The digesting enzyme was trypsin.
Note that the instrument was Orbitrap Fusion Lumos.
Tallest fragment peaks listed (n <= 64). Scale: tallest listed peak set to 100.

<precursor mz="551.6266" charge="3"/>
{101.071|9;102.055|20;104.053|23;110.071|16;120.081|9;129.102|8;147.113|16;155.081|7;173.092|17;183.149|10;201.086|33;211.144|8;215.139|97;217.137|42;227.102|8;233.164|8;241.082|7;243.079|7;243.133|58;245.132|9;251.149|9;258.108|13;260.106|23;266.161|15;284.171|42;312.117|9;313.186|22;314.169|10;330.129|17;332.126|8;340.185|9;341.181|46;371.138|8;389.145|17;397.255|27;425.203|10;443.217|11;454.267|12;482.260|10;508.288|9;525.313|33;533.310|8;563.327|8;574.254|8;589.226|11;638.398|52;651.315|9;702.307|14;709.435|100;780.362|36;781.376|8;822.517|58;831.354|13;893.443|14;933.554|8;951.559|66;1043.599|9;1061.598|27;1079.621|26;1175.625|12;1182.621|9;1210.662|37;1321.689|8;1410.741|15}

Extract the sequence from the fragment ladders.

At charge 3+, a precursor m/z of 551.6266 gives a neutral mass of 1651.858 Da.

y-ion ladder, read starting at the C-terminus, from H2O plus a proton (19.018):
y1 147.113: +128.095 = K
y2 284.171: +137.058 = H
y3 397.255: +113.084 = L/I
y4 525.313: +128.058 = Q
y5 638.398: +113.085 = L/I
y6 709.435: +71.037 = A
y7 822.517: +113.082 = L/I
y8 951.559: +129.042 = E
y9 1079.621: +128.062 = Q
y10 1210.662: +131.041 = M
y12 1410.741: +200.079 = perhaps A + E (order unknown)
Taking the last y ion from MH+ leaves 242.12 = perhaps E + L/I, or K + N (order unknown)

The b ions, taken from the N-terminus, build up from a proton (1.007):
b2 243.133: +242.126 = perhaps E + L/I, or K + N (order unknown)
b3 314.169: +71.036 = A
b4 443.217: +129.048 = E
b5 574.254: +131.037 = M
b6 702.307: +128.053 = Q
b7 831.354: +129.047 = E

Combined: <242.126>AEMQELALQLHK. These steps give only the mass of each gap. Read L as L or I.

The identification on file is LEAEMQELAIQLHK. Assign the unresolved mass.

242.126 Da is LE, whose residues add up to 242.127.
The peptide's calculated mass is 1651.860 Da.

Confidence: firm
What each peak is: 101.071 -> immonium Q, 102.055 -> immonium E, 104.053 -> immonium M, 110.071 -> immonium H, 129.102 -> y1-H2O, 147.113 -> y1, 173.092 -> internal-EA-CO, 201.086 -> internal-EA, 215.139 -> a2, 243.133 -> b2, 251.149 -> internal-LH, 258.108 -> internal-QE, 260.106 -> internal-MQ, 266.161 -> y2-H2O, 284.171 -> y2, 312.117 -> internal-EAE-H2O, 313.186 -> internal-AIQ, 314.169 -> b3, 330.129 -> internal-EAE, 332.126 -> internal-AEM, 371.138 -> internal-EMQ-H2O, 389.145 -> internal-EMQ, 397.255 -> y3, 425.203 -> b4-H2O, 443.217 -> b4, 508.288 -> y4-NH3, 525.313 -> y4, 574.254 -> b5, 638.398 -> y5, 702.307 -> b6, 709.435 -> y6, 822.517 -> y7, 831.354 -> b7, 933.554 -> y8-H2O, 951.559 -> y8, 1061.598 -> y9-H2O, 1079.621 -> y9, 1210.662 -> y10, 1321.689 -> y11-H2O, 1410.741 -> y12